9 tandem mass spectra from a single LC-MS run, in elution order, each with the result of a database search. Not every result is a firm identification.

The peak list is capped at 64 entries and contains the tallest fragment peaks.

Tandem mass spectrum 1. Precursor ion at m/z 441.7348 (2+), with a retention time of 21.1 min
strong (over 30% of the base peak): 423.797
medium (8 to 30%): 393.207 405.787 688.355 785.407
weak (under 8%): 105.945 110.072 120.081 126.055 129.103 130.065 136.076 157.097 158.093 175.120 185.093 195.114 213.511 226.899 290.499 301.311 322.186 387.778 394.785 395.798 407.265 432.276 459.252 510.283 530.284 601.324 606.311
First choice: PPSAAHFR (0.99)
Fragment annotation: 110.072 is Imm-H; 120.081 is Imm-F; 158.093 is y1-NH3; 175.120 is y1; 195.114 is b2; 322.186 is y2; 393.207 is y7++; 459.252 is y3; 530.284 is y4; 601.324 is y5; 688.355 is y6; 785.407 is y7

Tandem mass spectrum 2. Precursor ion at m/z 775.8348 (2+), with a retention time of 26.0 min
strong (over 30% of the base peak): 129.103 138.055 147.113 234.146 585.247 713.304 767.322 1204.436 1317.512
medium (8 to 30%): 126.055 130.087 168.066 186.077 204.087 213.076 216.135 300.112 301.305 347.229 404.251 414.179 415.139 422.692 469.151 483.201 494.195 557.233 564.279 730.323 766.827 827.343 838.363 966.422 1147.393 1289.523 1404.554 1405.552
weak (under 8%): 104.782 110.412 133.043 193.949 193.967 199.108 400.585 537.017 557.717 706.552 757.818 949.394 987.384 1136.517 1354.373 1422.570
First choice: C(+39.99)RDAVQNC(+57.02)C(+57.02)GISK (0.75) or another sequence or form (0.25)
Fragment annotation: 129.103 is y1-H2O; 130.087 is y1-NH3; 133.043 is Imm-C(cam); 147.113 is y1; 216.135 is y2-H2O; 234.146 is y2; 300.112 is b2; 347.229 is y3; 404.251 is y4; 414.179 is b7++; 415.139 is b3; 469.151 is b4-NH3; 494.195 is b8++; 564.279 is y5; 585.247 is b5; 713.304 is b6; 766.827 is precursor-H2O++; 767.322 is precursor-NH3++; 827.343 is b7; 838.363 is y7; 949.394 is y8-NH3; 966.422 is y8; 987.384 is b8; 1136.517 is y10; 1147.393 is b9; 1204.436 is b10; 1289.523 is a11; 1317.512 is b11; 1404.554 is b12; 1405.552 is b12 isotope

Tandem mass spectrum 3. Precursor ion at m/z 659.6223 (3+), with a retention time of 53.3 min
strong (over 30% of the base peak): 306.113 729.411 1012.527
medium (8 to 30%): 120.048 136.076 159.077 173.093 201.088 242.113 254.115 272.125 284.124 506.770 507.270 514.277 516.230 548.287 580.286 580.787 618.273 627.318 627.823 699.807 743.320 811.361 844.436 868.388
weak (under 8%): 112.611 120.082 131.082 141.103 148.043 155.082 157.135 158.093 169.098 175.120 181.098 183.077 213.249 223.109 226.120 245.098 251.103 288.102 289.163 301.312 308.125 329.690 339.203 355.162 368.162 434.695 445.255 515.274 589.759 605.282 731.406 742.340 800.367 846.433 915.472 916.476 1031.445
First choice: no peptide assigned

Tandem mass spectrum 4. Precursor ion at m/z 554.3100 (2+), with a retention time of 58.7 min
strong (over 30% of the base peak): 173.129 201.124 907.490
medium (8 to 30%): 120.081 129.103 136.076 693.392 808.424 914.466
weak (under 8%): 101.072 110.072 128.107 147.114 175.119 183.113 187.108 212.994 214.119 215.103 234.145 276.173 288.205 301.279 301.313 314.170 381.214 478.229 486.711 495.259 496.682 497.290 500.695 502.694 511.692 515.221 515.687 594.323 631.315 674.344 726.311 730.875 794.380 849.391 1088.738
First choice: TVVDVVNFSK (0.99)
Fragment annotation: 120.081 is Imm-F; 129.103 is y1-H2O; 147.114 is y1; 173.129 is a2; 183.113 is b2-H2O; 187.108 is internal VD-CO; 201.124 is b2; 214.119 is internal VN; 215.103 is internal VD; 234.145 is y2; 314.170 is internal VVD; 381.214 is y3; 478.229 is y4-NH3; 495.259 is y4; 594.323 is y5; 693.392 is y6; 808.424 is y7; 907.490 is y8

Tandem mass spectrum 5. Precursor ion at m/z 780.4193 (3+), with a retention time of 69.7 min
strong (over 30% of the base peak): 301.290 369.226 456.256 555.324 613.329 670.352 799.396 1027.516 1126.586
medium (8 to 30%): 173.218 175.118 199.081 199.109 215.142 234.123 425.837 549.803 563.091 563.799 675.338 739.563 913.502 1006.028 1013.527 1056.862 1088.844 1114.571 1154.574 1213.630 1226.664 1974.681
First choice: DTLTSRPAQGVVTTLEN(+0.98)VSPPR (0.90)
Fragment annotation: 175.118 is y1; 369.226 is y3; 456.256 is y4; 555.324 is y5; 563.799 is b11++; 613.329 is b12++; 670.352 is y6; 799.396 is y7; 1013.527 is y9; 1027.516 is b10; 1114.571 is y10; 1126.586 is b11; 1213.630 is y11

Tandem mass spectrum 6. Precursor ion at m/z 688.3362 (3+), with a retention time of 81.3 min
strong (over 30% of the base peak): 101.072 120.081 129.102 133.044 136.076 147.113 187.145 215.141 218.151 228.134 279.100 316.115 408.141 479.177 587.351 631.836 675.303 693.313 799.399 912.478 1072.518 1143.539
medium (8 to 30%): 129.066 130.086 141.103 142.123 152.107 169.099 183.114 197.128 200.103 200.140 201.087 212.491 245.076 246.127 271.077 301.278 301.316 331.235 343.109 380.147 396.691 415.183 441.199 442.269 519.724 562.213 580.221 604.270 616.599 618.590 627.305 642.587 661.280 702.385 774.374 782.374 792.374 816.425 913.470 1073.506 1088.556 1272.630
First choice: LTYDEAVQAC(+57.02)LN(-17.03)DGAQIAK (0.75) or another sequence or form (0.25)
Fragment annotation: 101.072 is Imm-Q; 129.066 is internal GA; 129.102 is y1-H2O; 130.086 is y1-NH3; 133.044 is Imm-C(cam); 136.076 is Imm-Y; 147.113 is y1; 187.145 is a2; 197.128 is b2-H2O; 200.103 is internal QA; 200.140 is y2-H2O; 201.087 is internal EA; 215.141 is b2; 218.151 is y2; 228.134 is internal VQ; 245.076 is internal DE; 279.100 is internal YD; 316.115 is internal DEA; 331.235 is y3; 380.147 is internal TYD; 408.141 is internal YDE; 415.183 is internal DEAV; 442.269 is y4-NH3; 479.177 is internal YDEA; 587.351 is y6; 604.270 is b5-H2O; 627.305 is y12-H2O++; 675.303 is b6-H2O; 693.313 is b6; 702.385 is y7; 774.374 is b7-H2O; 782.374 is y8-NH3; 792.374 is b7; 799.399 is y8; 912.478 is y9; 1072.518 is y10; 1143.539 is y11

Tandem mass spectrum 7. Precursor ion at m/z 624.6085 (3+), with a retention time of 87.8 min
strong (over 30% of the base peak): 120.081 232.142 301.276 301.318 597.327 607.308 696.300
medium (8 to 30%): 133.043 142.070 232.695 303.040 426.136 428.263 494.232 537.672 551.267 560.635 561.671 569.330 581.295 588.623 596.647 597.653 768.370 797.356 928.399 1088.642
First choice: SRYDVFC(+57.02)FTSN(+0.98)FN(+0.98)GR (0.90)
Fragment annotation: 120.081 is Imm-F; 133.043 is Imm-C(cam); 232.142 is y2; 494.232 is y4; 696.300 is y6; 768.370 is b6; 797.356 is y7; 928.399 is b7

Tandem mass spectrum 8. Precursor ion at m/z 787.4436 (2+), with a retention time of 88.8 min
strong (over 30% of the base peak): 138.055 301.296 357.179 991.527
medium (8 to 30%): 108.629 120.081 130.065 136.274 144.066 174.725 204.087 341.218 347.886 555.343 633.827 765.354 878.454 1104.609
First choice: LENLLLLDLQHN(-17.03)R (0.25) or LENLLLLDLQ(-17.03)HNR (0.15) or another sequence or form (0.60)
The peaks do not settle the modification site.
Fragment annotation (best match): 341.218 is internal NLL; 357.179 is b3; 765.354 is y6; 878.454 is y7; 991.527 is y8; 1104.609 is y9

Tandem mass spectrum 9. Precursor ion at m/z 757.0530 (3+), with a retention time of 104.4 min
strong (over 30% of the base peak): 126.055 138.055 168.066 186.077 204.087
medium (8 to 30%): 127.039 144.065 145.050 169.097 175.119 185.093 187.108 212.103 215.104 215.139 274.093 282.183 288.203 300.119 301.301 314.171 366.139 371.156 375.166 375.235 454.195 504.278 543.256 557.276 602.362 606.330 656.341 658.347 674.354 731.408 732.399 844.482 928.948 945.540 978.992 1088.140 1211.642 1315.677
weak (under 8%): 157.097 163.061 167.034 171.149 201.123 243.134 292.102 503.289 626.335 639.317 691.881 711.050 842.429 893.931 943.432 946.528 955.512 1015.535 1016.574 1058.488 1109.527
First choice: N(+0.98)VVVAC(+57.02)EN(+0.98)GLPVHLDQSIFR (0.60) or another sequence or form (0.40)
Fragment annotation: 175.119 is y1; 187.108 is a2; 215.104 is b2; 314.171 is b3; 606.330 is y10++; 928.948 is y16++; 1015.535 is y8; 1058.488 is b10; 1211.642 is y10

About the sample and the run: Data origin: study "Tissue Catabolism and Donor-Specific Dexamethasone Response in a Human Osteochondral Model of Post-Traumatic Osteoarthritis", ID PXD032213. The sample analysed here came from Homo sapiens. Sample details: material: articular cartilage; clinical group: normal (Collins grade 0-1); treatment: no treatment; time: 21 days culture; medium: low-glucose phenol red-free DMEM. Peptides were produced with trypsin as the protease. For these measurements the instrument was Q Exactive HF-X and fragmentation was done by HCD.